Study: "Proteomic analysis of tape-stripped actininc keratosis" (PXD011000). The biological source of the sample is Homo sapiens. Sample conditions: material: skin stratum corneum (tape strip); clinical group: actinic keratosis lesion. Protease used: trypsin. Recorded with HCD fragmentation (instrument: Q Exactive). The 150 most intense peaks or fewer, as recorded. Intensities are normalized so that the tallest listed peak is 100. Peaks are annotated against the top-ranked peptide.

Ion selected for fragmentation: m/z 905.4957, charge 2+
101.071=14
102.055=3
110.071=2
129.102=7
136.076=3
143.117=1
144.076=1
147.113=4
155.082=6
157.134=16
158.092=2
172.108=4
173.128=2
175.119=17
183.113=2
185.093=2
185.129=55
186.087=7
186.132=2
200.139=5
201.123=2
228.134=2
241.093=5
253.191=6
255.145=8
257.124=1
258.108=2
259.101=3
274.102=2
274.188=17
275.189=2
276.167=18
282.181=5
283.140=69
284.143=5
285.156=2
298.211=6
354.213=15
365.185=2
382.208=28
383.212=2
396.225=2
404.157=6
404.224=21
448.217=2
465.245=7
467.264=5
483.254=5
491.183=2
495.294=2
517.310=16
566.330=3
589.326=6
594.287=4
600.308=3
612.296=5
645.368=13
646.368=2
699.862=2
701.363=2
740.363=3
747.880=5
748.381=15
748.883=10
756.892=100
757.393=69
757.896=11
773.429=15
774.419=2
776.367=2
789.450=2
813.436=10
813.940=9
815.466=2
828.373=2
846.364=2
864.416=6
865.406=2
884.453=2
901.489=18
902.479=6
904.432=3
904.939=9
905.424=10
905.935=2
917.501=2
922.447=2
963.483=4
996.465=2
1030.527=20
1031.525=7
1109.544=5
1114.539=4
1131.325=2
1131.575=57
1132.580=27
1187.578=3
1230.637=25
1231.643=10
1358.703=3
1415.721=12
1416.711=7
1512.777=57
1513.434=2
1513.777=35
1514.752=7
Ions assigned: 175.119 (y1 +R) | 276.167 (y2 +T) | 404.224 (y3 +Q) | 517.310 (y4 +L) | 645.368 (y5 +Q) | 773.429 (y6 +Q) | 901.489 (y7 +Q) | 1030.527 (y8 +E) | 1131.575 (y9 +T) | 1230.637 (y10 +V) | 1358.703 (y11 +Q) | 1415.721 (y12 +G) | 1512.777 (y13 +P) | 756.892 (y13²⁺) | 813.436 (y14²⁺ +I) | 185.129 (b2 +IA) | 298.211 (b3 +I) | 158.092 (y1-NH3) | 884.453 (y7-NH3) | 1114.539 (y9-NH3) | 747.880 (y13-H2O²⁺) | 748.381 (y13-NH3²⁺) | 157.134 (a2) | 155.082 (PG internal) | 173.128 (VT-CO internal) | 183.113 (VT-H2O internal) | 186.087 (GQ internal) | 200.139 (QV-CO internal) | 201.123 (VT internal) | 228.134 (QV internal) | 257.124 (QQ internal) | 258.108 (EQ internal) | 282.181 (AIP internal) | 283.140 (PGQ internal) | 285.156 (GQV internal) | 382.208 (PGQV internal) | 396.225 (IPGQ internal) | 483.254 (PGQVT internal) | 612.296 (PGQVTE internal) | 101.071 (Q immonium) | 102.055 (E immonium) | 186.132 (b2 isotope) | 284.143 (PGQ internal isotope) | 383.212 (PGQV internal isotope) | 646.368 (y5 isotope) | 748.883 (y13-NH3²⁺ isotope) | 757.393 (y13²⁺ isotope) | 757.896 (y13²⁺ 2nd isotope) | 813.940 (y14²⁺ isotope) | 1031.525 (y8 isotope) | 1132.580 (y9 isotope) | 1231.643 (y10 isotope) | 1513.777 (y13 isotope)
Ranked matches:
1. IAIPGQVTEQQQLQTR (99%)
Mods: none | Formula: C77H132N24O26 | Error: +1.3 ppm | Share of listed intensity explained: 80% | Cleavages seen: 14 of 15 | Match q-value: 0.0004 | Protein match: Sialidase-2 (NEU2, Q9Y3R4) | Location: 103-118 | Organism: Homo sapiens | Observed mass: 1808.977 Da | Peptide ends: one end was not made by the enzyme | Order not shown by the fragments: I1-A2